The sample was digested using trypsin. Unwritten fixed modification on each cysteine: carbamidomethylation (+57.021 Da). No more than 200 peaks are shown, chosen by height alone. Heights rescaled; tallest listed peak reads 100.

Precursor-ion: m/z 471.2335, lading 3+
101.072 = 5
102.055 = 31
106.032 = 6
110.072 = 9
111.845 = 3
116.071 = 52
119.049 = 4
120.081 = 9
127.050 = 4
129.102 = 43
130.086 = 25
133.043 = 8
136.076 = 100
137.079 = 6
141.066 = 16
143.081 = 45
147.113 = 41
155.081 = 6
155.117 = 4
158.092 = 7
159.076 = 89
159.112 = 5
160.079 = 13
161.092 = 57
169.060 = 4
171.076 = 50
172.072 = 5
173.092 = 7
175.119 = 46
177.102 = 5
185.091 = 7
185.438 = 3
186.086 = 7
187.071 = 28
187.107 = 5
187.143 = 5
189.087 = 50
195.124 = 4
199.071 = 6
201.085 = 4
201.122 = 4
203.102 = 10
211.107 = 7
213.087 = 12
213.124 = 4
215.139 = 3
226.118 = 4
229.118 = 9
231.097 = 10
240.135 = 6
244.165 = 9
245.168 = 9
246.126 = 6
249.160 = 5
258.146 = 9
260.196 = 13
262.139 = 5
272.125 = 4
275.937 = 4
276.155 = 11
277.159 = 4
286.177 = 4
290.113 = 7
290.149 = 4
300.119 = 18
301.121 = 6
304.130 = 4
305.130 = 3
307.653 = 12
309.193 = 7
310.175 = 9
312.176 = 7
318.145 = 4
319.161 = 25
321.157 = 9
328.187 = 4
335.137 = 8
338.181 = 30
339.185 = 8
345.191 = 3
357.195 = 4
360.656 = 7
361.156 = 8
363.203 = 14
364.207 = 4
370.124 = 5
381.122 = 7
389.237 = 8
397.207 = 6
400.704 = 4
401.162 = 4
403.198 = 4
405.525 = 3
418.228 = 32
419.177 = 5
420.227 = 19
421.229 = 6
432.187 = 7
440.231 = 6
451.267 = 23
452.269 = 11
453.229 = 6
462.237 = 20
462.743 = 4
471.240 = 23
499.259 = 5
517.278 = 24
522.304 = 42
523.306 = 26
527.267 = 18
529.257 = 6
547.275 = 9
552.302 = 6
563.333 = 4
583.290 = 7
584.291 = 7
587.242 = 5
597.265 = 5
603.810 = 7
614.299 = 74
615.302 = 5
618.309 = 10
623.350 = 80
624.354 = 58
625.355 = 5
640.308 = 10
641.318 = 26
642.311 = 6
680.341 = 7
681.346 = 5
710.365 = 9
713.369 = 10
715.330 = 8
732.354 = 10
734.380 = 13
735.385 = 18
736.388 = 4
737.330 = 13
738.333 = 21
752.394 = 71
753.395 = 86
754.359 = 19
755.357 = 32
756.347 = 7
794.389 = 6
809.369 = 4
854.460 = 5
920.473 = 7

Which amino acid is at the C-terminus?
K, that is, lysine.

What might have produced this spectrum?
* KYAPGYNAEVGDK, probability 0.99

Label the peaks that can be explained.
102.055	E immonium
129.102	y1-H2O+
130.086	y1-NH3+
136.076	Y immonium
137.079	Y immonium isotope
147.113	y1+
262.139	y2+
319.161	y3+
345.191	b3-H2O+
363.203	b3+
364.207	b3+ isotope
418.228	y4+
517.278	b5+
529.257	y5-H2O+
547.275	y5+
618.309	y6+
680.341	b6+
681.346	b6+ isotope
715.330	y7-NH3+
732.354	y7+
794.389	b7+
Apparently also in the isolation window: STETALYR, 2+, precursor 470.74. Ions: y1+ 175.119, b2+ 189.087, y2+ 338.181, b4+ 419.177, y3+ 451.267, y4+ 522.304, y5+ 623.350, y6+ 752.394